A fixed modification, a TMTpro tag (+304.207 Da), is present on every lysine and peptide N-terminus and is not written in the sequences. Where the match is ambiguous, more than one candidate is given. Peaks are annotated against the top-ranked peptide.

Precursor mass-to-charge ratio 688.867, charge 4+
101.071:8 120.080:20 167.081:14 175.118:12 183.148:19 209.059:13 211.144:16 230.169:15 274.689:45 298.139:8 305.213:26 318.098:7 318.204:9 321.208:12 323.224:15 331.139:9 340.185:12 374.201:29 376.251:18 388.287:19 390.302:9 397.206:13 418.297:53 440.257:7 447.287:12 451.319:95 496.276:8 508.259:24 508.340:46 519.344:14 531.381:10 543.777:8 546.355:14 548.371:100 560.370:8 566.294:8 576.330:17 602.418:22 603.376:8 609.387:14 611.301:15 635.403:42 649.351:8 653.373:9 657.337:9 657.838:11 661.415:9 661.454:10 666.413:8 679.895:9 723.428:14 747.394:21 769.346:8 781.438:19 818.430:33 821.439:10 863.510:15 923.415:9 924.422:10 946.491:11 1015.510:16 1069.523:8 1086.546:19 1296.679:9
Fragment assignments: 548.37: y2, 451.32: y1, 274.69: y2++, 635.40: y3, 818.43: b6, 305.21: tag ion, 747.39: b5, 1086.55: b9-H3PO4, 183.15: int PL-CO, 376.25: b1, 576.33: b3, 211.14: int PL, 1015.51: b8-H3PO4, 863.51: y5, 611.30: int PLEGVD, 397.21: int PLEG, 447.29: b2, 340.19: int PLE, 946.49: b7, 318.20: y3++, 679.90: y10++, 1296.68: b11-H3PO4, 496.28: int PLEGV, 101.07: imm Q
Proposed sequence: AAENGAQS(+79.97)APLPLEGVDISPK (0.99)
PTMs: phosphorylation on S8 | Theoretical neutral mass: 2751.4341 Da | Cleavages seen: 11 of 20 | Measured neutral mass: 2751.439 Da

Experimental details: TMT-labelled peptides enriched for phosphopeptides (pS/pT/pY), fractionated, analysed by LC-MS with a 180 min gradient. Protease for the digest: trypsin. Fragmentation was carried out by HCD.